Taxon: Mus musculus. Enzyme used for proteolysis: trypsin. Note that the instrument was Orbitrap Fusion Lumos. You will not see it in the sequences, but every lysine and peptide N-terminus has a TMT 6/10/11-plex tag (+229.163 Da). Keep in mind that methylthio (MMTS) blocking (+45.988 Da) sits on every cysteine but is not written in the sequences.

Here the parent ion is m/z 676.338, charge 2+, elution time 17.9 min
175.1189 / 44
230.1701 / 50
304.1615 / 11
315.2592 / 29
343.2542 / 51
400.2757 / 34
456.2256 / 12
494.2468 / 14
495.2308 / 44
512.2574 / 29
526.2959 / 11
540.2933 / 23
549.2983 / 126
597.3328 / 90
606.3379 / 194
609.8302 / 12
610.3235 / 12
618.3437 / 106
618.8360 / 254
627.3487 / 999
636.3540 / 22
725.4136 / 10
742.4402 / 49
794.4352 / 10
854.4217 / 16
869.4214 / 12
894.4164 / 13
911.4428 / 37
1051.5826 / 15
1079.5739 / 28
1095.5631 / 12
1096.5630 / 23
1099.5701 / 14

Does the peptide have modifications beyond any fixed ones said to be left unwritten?
Yes. To be listed: phosphorylation on S8.

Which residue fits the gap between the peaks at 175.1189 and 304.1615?
Spacing 129.0426 -> glutamate (E), residue mass 129.0426.

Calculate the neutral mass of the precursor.
Subtract 1.00728 from the m/z and multiply the result by 2: 1350.661 Da.

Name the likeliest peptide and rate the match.
#1 LGPGGGGS(ph)RER, secure, 99%

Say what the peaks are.
175.1189 [y1], 230.1701 [whole tag], 304.1615 [y2], 315.2592 [a1], 343.2542 [b1], 400.2757 [b2], 456.2256 [y10-H3PO4++], 540.2933 [b10-H3PO4++], 627.3487 [prec-H3PO4++], 725.4136 [b7], 794.4352 [b8-H3PO4], 854.4217 [y9-H3PO4], 911.4428 [y10-H3PO4], 1079.5739 [b10-H3PO4]

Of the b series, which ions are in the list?
b1, b2 and b7.